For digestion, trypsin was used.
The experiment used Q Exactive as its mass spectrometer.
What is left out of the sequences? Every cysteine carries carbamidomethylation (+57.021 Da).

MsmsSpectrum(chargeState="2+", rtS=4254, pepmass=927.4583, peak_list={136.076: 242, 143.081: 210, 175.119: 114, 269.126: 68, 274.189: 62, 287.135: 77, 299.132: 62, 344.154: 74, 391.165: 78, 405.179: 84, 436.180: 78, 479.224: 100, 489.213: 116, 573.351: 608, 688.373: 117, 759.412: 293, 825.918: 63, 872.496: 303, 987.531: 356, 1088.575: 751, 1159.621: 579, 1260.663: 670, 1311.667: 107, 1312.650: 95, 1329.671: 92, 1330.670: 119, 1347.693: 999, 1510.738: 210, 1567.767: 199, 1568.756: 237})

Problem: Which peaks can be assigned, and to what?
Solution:
175.119	y1 +R
274.189	y2 +V
573.351	y4 +WL
688.373	y5 +D
759.412	y6 +A
872.496	y7 +L
987.531	y8 +D
1088.575	y9 +T
1159.621	y10 +A
1260.663	y11 +T
1347.693	y12 +S
1510.738	y13 +Y
1567.767	y14 +G
143.081	b2 +AA
287.135	b4 +GS
344.154	b5 +G
1329.671	y12-H2O
1330.670	y12-NH3
269.126	b4-H2O
489.213	b6-H2O
136.076	immonium Y

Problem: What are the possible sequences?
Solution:
* AAGSGYSTATDLADWLVR: confident

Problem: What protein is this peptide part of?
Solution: Argininosuccinate lyase (argH, Q57AS3), residues 365 to 382.

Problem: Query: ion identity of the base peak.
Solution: At m/z 1347.693: y12, corresponding to the last 12 residues (STATDLADWLVR), charge 1+.

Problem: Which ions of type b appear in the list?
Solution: b2, b4 and b5.